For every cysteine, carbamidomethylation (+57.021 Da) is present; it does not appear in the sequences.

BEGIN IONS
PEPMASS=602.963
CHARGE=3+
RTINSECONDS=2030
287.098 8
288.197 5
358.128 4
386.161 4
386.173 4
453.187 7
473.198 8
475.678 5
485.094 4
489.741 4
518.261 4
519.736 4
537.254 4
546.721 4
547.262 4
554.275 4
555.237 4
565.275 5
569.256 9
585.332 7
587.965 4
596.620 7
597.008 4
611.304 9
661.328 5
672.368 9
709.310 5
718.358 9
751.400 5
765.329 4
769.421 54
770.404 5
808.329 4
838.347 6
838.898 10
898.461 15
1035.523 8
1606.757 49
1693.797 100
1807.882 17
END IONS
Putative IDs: {"LSGDNVWHEPSPAEIR": "confident"}
Chemical formula: C79H119N23O26 | Monoisotopic mass: 1805.8697 Da | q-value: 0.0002 | Protein match: Ferrous iron transport protein B (CCNA_00749, A0A0H3C5G5) | Organism: Caulobacter vibrioides | Cleavage: one end was not made by the enzyme | Residues whose order the peaks leave open: G3-V6, P12-R16
Fragment annotation:
mz,ion
1693.80,y15
769.42,y7
1606.76,y14
898.46,y8
672.37,y6
569.26,b6-NH3
611.30,y10++
287.10,internal GDN
1035.52,y9
453.19,internal WHE
585.33,y5
751.40,y7-H2O
537.25,internal NVWH
518.26,y9++
519.74,b9++

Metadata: Organism(s): Caulobacter vibrioides NA1000. Sample details: strain: NA1000; material: whole cells. Protease for the digest: trypsin. The peptides were measured on timsTOF Pro.